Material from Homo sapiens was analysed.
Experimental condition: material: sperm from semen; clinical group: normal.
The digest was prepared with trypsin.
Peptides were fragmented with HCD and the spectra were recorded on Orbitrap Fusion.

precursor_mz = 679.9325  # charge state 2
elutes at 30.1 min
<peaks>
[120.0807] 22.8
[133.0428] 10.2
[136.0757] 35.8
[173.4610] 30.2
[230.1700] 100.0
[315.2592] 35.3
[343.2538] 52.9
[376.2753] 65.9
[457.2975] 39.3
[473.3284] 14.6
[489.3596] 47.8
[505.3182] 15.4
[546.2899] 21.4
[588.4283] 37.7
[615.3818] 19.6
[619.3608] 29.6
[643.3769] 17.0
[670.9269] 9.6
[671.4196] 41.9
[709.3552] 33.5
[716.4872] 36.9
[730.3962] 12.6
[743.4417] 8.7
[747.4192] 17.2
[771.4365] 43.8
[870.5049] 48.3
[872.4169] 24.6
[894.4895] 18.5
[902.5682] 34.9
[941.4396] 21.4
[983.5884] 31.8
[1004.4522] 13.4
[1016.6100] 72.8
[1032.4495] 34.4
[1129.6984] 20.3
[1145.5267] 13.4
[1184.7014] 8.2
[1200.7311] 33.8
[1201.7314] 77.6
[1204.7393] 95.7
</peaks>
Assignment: (tmt)-INWQVLK(tmt)
Reliability: 0.99
Not ruled out: none close
Modified residues: a TMT 6/10/11-plex tag on the N-terminus and a TMT 6/10/11-plex tag on K7; Formula: C59[13C]8H109N13[15N]2O14; Calculated mass: 1357.8488 Da; Error: +1.2 ppm; Backbone bonds with an ion: 6 of 6; Protein: Sperm microtubule associated protein 2 (SPMAP2, Q9P2T0); Species: Homo sapiens; Neutral mass: 1357.850 Da; Residues whose order the peaks leave open: none
Assignments: 376.28 y1; 489.36 y2; 588.43 y3; 716.49 y4; 902.57 y5; 1016.61 y6; 343.25 b1; 457.30 b2; 643.38 b3; 771.44 b4; 870.50 b5; 983.59 b6; 315.26 a1; 615.38 a3; 743.44 a4; 670.93 precursor-H2O++; 671.42 precursor-NH3++; 230.17 tag ion
Looks chimeric with: (tmt)-VGC(cam)YYC(cam)LFQNEK(tmt), 3+, precursor 680.34. Ions: 505.32 y2; 546.29 b3; 619.36 y3; 709.36 b4; 747.42 y4; 872.42 b5; 894.49 y5; 1032.45 b6; 1145.53 b7